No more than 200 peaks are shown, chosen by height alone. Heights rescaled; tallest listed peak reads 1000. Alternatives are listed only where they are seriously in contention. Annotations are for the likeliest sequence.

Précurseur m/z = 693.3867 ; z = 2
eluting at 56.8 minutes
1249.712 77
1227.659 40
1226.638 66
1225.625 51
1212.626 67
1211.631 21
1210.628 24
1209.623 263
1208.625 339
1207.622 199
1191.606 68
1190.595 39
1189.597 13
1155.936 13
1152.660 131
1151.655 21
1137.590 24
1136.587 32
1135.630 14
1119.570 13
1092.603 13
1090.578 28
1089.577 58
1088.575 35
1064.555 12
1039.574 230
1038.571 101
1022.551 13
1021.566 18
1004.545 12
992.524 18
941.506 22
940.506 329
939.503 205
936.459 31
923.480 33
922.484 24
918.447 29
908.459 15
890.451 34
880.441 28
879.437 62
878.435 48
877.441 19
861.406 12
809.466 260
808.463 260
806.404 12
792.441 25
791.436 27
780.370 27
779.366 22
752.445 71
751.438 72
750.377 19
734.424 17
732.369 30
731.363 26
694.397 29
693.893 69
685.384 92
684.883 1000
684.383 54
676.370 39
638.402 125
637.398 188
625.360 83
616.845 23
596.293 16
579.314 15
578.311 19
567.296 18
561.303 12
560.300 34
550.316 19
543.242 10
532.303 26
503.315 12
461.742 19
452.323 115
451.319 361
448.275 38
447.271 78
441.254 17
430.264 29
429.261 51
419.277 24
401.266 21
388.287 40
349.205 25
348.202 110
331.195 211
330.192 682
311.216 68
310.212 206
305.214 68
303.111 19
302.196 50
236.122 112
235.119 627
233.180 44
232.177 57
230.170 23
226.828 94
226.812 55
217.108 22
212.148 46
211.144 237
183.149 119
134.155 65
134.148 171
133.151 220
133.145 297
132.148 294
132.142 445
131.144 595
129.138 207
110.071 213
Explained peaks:
451.319	y1+
637.398	y2+
751.438	y3+
808.463	y4+
939.503	y5+
1038.571	y6+
1151.655	y7+
235.119	b2+
348.202	b3+
447.271	b4+
578.311	b5+
791.436	y4-NH3+
922.484	y5-NH3+
461.742	y5-NH3++
217.108	b2-H2O+
330.192	b3-H2O+
429.261	b4-H2O+
560.300	b5-H2O+
731.363	b7-H2O+
419.277	a4+
550.316	a5+
684.383	precursor-H2O++
183.149	int. PL-CO
211.144	int. PL
303.111	int. MGN
310.212	int. PLV
441.254	int. PLVM
110.071	imm. H
305.214	whole tag
129.138	reporter
131.144	reporter
132.142	reporter
132.148	reporter
133.145	reporter
133.151	reporter
134.148	reporter
134.155	reporter
212.148	int. PL isotope
236.122	b2+ isotope
311.216	int. PLV isotope
331.195	b3-H2O+ isotope
349.205	b3+ isotope
430.264	b4-H2O+ isotope
448.275	b4+ isotope
452.323	y1+ isotope
561.303	b5-H2O+ isotope
638.402	y2+ isotope
792.441	y4-NH3+ isotope
809.466	y4+ isotope
Hits:
1) HPLVMGNWK[TMTpro] (confidence 99%)
Molecular formula: C58[13C]7H101N15[15N]2O14S
Monoisotopic mass: 1384.7610 Da
Intensity explained: 61%
Cleavages seen: 7 of 8
Observed mass: 1384.759 Da

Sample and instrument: The peptides result from digestion with trypsin. Which instrument? Orbitrap Fusion Lumos.